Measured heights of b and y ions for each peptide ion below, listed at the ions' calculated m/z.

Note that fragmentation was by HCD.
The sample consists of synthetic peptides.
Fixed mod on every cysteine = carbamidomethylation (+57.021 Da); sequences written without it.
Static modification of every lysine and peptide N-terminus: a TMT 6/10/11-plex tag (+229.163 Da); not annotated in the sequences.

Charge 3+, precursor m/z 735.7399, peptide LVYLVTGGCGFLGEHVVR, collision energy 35
<pre>
m/z=175.119 | intensity=2000 | assignment=y1
m/z=255.661 | intensity=600 | assignment=y4^2
m/z=274.187 | intensity=1000 | assignment=y2
m/z=343.254 | intensity=2600 | assignment=b1
m/z=348.693 | intensity=600 | assignment=y6^2
m/z=373.256 | intensity=1000 | assignment=y3
m/z=405.235 | intensity=700 | assignment=y7^2
m/z=442.323 | intensity=3000 | assignment=b2
m/z=478.769 | intensity=400 | assignment=y8^2
m/z=507.280 | intensity=600 | assignment=y9^2
m/z=510.315 | intensity=2200 | assignment=y4
m/z=587.295 | intensity=400 | assignment=y10^2
m/z=605.386 | intensity=7002 | assignment=b3
m/z=615.806 | intensity=200 | assignment=y11^2
m/z=639.357 | intensity=600 | assignment=y5
m/z=644.317 | intensity=300 | assignment=y12^2
m/z=694.841 | intensity=500 | assignment=y13^2
m/z=696.379 | intensity=6499 | assignment=y6
m/z=718.470 | intensity=10000 | assignment=b4
m/z=809.463 | intensity=4299 | assignment=y7
m/z=817.539 | intensity=5400 | assignment=b5
m/z=916.982 | intensity=200 | assignment=b15^2
m/z=918.586 | intensity=1500 | assignment=b6
m/z=956.531 | intensity=1400 | assignment=y8
m/z=975.608 | intensity=700 | assignment=b7
m/z=1013.553 | intensity=3601 | assignment=y9
m/z=1032.629 | intensity=1200 | assignment=b8
m/z=1173.583 | intensity=1300 | assignment=y10
m/z=1192.660 | intensity=300 | assignment=b9
m/z=1230.605 | intensity=1000 | assignment=y11
m/z=1249.681 | intensity=1000 | assignment=b10
m/z=1287.626 | intensity=2500 | assignment=y12
m/z=1388.674 | intensity=2400 | assignment=y13
m/z=1396.750 | intensity=400 | assignment=b11
m/z=1487.742 | intensity=200 | assignment=y14
</pre>

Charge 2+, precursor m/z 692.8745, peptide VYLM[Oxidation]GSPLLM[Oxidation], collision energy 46
<pre>
m/z=166.053 | intensity=6099 | assignment=y1
m/z=279.137 | intensity=2300 | assignment=y2
m/z=329.239 | intensity=5000 | assignment=b1
m/z=489.274 | intensity=200 | assignment=y4
m/z=492.302 | intensity=8501 | assignment=b2
m/z=605.386 | intensity=10000 | assignment=b3
m/z=752.421 | intensity=1000 | assignment=b4
m/z=809.443 | intensity=900 | assignment=b5
m/z=896.475 | intensity=800 | assignment=b6
</pre>

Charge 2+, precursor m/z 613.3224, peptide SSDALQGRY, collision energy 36
<pre>
m/z=182.081 | intensity=700 | assignment=y1
m/z=317.202 | intensity=1100 | assignment=b1
m/z=338.182 | intensity=200 | assignment=y2
m/z=395.204 | intensity=700 | assignment=y3
m/z=404.234 | intensity=600 | assignment=b2
m/z=519.261 | intensity=10000 | assignment=b3
m/z=522.785 | intensity=2500 | assignment=b8^2
m/z=590.298 | intensity=8198 | assignment=b4
m/z=636.346 | intensity=500 | assignment=y5
m/z=703.382 | intensity=6499 | assignment=b5
m/z=707.383 | intensity=8398 | assignment=y6
m/z=822.410 | intensity=500 | assignment=y7
m/z=831.441 | intensity=2300 | assignment=b6
m/z=888.462 | intensity=1500 | assignment=b7
m/z=909.442 | intensity=1500 | assignment=y8
</pre>

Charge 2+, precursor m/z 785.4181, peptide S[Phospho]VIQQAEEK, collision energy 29
<pre>
m/z=376.276 | intensity=10000 | assignment=y1
m/z=397.169 | intensity=9399 | assignment=b1
m/z=496.237 | intensity=1400 | assignment=b2
m/z=505.318 | intensity=7700 | assignment=y2
m/z=609.321 | intensity=6401 | assignment=b3
m/z=634.361 | intensity=5298 | assignment=y3
m/z=705.398 | intensity=9702 | assignment=y4
m/z=833.457 | intensity=6899 | assignment=y5
m/z=865.438 | intensity=2500 | assignment=b5
m/z=936.475 | intensity=1300 | assignment=b6
m/z=961.515 | intensity=8501 | assignment=y6
m/z=1065.518 | intensity=1400 | assignment=b7
m/z=1074.599 | intensity=5400 | assignment=y7
m/z=1173.668 | intensity=3899 | assignment=y8
m/z=1194.561 | intensity=1300 | assignment=b8
</pre>

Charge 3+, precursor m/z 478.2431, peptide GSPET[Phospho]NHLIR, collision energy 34
<pre>
m/z=175.119 | intensity=6499 | assignment=y1
m/z=269.677 | intensity=5898 | assignment=y4^2
m/z=287.192 | intensity=700 | assignment=b1
m/z=288.203 | intensity=5200 | assignment=y2
m/z=326.698 | intensity=1400 | assignment=y5^2
m/z=374.224 | intensity=10000 | assignment=b2
m/z=401.287 | intensity=9902 | assignment=y3
m/z=516.721 | intensity=300 | assignment=b7^2
m/z=538.346 | intensity=5000 | assignment=y4
m/z=600.319 | intensity=4199 | assignment=b4
m/z=652.389 | intensity=1500 | assignment=y5
</pre>

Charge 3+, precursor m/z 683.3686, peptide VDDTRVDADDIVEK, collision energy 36
<pre>
m/z=329.239 | intensity=900 | assignment=b1
m/z=376.276 | intensity=3799 | assignment=y1
m/z=408.724 | intensity=800 | assignment=b5^2
m/z=444.266 | intensity=1801 | assignment=b2
m/z=505.318 | intensity=3201 | assignment=y2
m/z=515.772 | intensity=4399 | assignment=b7^2
m/z=559.292 | intensity=9302 | assignment=b3
m/z=604.387 | intensity=2500 | assignment=y3
m/z=608.804 | intensity=3899 | assignment=b9^2
m/z=660.340 | intensity=300 | assignment=b4
m/z=666.317 | intensity=6001 | assignment=b10^2
m/z=717.471 | intensity=3601 | assignment=y4
m/z=722.859 | intensity=600 | assignment=b11^2
m/z=745.407 | intensity=10000 | assignment=y11^2
m/z=772.394 | intensity=300 | assignment=b12^2
m/z=802.920 | intensity=900 | assignment=y12^2
m/z=832.498 | intensity=2400 | assignment=y5
m/z=836.915 | intensity=400 | assignment=b13^2
m/z=860.434 | intensity=300 | assignment=y13^2
m/z=1018.562 | intensity=2000 | assignment=y7
</pre>

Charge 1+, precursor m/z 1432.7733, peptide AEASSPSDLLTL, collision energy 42
<pre>
m/z=233.150 | intensity=200 | assignment=y2
m/z=301.207 | intensity=4700 | assignment=b1
m/z=430.250 | intensity=10000 | assignment=b2
m/z=501.287 | intensity=5498 | assignment=b3
m/z=588.319 | intensity=5000 | assignment=b4
m/z=675.351 | intensity=2200 | assignment=b5
m/z=859.436 | intensity=300 | assignment=b7
m/z=974.463 | intensity=3101 | assignment=b8
m/z=1087.547 | intensity=200 | assignment=b9
</pre>

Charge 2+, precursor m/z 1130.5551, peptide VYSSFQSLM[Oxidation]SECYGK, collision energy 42
<pre>
m/z=329.239 | intensity=10000 | assignment=b1
m/z=376.276 | intensity=3000 | assignment=y1
m/z=433.297 | intensity=4900 | assignment=y2
m/z=492.302 | intensity=5200 | assignment=b2
m/z=579.334 | intensity=3999 | assignment=b3
m/z=596.361 | intensity=3000 | assignment=y3
m/z=666.366 | intensity=3899 | assignment=b4
m/z=756.391 | intensity=2900 | assignment=y4
m/z=813.434 | intensity=2100 | assignment=b5
m/z=885.434 | intensity=1400 | assignment=y5
m/z=941.493 | intensity=3101 | assignment=b6
m/z=972.466 | intensity=2200 | assignment=y6
m/z=1028.525 | intensity=2500 | assignment=b7
m/z=1141.609 | intensity=400 | assignment=b8
</pre>

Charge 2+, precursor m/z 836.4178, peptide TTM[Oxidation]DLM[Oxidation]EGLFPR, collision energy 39
<pre>
m/z=175.119 | intensity=2908 | assignment=y1
m/z=272.172 | intensity=6045 | assignment=y2
m/z=331.218 | intensity=5815 | assignment=b1
m/z=419.240 | intensity=1628 | assignment=y3
m/z=432.266 | intensity=2791 | assignment=b2
m/z=532.324 | intensity=1279 | assignment=y4
m/z=579.301 | intensity=465 | assignment=b3
m/z=589.346 | intensity=10000 | assignment=y5
m/z=694.328 | intensity=3140 | assignment=b4
m/z=718.388 | intensity=2441 | assignment=y6
m/z=807.412 | intensity=1395 | assignment=b5
m/z=978.508 | intensity=581 | assignment=y8
m/z=1093.535 | intensity=233 | assignment=y9
</pre>

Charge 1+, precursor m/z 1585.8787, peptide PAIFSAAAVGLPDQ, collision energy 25
<pre>
m/z=359.156 | intensity=500 | assignment=y3
m/z=511.344 | intensity=800 | assignment=b3
m/z=658.413 | intensity=1200 | assignment=b4
m/z=745.445 | intensity=1000 | assignment=b5
m/z=816.482 | intensity=1899 | assignment=b6
m/z=887.519 | intensity=2300 | assignment=b7
m/z=958.556 | intensity=4199 | assignment=b8
m/z=1057.624 | intensity=8599 | assignment=b9
m/z=1114.646 | intensity=3701 | assignment=b10
m/z=1227.730 | intensity=10000 | assignment=b11
m/z=1439.810 | intensity=1000 | assignment=b13
</pre>